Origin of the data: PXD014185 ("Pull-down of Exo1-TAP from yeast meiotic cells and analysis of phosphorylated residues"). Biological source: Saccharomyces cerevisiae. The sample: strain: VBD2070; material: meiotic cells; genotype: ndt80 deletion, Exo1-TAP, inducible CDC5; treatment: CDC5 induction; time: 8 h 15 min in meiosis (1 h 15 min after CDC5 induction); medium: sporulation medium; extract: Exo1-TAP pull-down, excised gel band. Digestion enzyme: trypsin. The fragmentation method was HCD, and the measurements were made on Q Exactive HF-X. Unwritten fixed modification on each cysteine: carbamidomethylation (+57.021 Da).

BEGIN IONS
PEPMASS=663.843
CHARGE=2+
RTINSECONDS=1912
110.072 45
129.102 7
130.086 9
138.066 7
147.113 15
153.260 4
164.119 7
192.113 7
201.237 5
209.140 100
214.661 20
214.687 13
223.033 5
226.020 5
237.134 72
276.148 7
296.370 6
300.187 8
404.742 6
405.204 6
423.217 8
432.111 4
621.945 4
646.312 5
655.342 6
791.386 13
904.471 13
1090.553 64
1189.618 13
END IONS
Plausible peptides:
* HVWINSTENVK [very strong]
Explained intensity: 75%
Bond coverage: 5 of 10
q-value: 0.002
From protein: Cell division control protein 15 (CDC15, P27636)
Position in protein: 269-279
Species: Saccharomyces cerevisiae
Peaks accounted for:
110.072: immonium H
129.102: y1-H2O+
130.086: y1-NH3+
147.113: y1+
209.140: a2+
237.134: b2+
405.204: b3-H2O+
423.217: b3+
791.386: y7+
904.471: y8+
1090.553: y9+
1189.618: y10+